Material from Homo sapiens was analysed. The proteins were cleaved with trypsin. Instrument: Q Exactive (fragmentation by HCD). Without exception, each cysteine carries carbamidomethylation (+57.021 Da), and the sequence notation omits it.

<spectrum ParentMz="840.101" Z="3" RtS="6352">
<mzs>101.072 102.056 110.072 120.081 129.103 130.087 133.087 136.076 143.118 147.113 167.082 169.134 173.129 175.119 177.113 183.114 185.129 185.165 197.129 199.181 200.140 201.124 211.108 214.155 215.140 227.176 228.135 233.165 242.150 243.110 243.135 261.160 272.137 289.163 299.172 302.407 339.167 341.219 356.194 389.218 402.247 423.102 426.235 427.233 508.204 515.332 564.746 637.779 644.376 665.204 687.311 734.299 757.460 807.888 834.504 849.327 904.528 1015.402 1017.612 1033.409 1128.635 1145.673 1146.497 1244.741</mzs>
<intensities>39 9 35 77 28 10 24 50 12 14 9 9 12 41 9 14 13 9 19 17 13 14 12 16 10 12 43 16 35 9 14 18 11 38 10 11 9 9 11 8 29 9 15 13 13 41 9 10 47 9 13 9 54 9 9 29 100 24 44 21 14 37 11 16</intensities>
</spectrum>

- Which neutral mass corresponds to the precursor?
  First m/z − 1.00728, then × 3: 2517.281 Da.

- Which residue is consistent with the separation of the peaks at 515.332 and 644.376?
  They sit 129.044 apart, and that matches glutamate (E) (residue mass 129.043).

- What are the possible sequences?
    IANQCM(+15.99)DPSLQVQLFIEILNR 99%

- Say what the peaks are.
  175.119 [y1] | 289.163 [y2] | 402.247 [y3] | 515.332 [y4] | 644.376 [y5] | 757.460 [y6] | 904.528 [y7] | 1017.612 [y8] | 1145.673 [y9] | 1244.741 [y10] | 185.129 [b2] | 299.172 [b3] | 427.233 [b4] | 734.299 [b6] | 849.327 [b7] | 1033.409 [b9] | 1146.497 [b10] | 272.137 [y2-NH3] | 1128.635 [y9-NH3] | 1015.402 [b9-H2O] | 173.129 [int SL-CO] | 183.114 [int SL-H2O] | 199.181 [int IL-CO] | 200.140 [int QV-CO] | 201.124 [int SL] | 214.155 [int LQ-CO] | 215.140 [int IE-CO] | 227.176 [int IL] | 228.135 [int QV] | 233.165 [int LF-CO] | 242.150 [int LQ] | 243.110 [int NQ] | 243.135 [int IE] | 261.160 [int LF] | 341.219 [int LQV] | 356.194 [int QVQ] | 389.218 [int QLF] | 423.102 [int CM(+15.99)D] | 426.235 [int PSLQ] | 101.072 [immonium Q] | 102.056 [immonium E] | 120.081 [immonium F]

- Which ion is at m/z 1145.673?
  At m/z 1145.673: y9, corresponding to the last 9 residues (QLFIEILNR), charge 1+.

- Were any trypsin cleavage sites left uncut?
  No site was missed.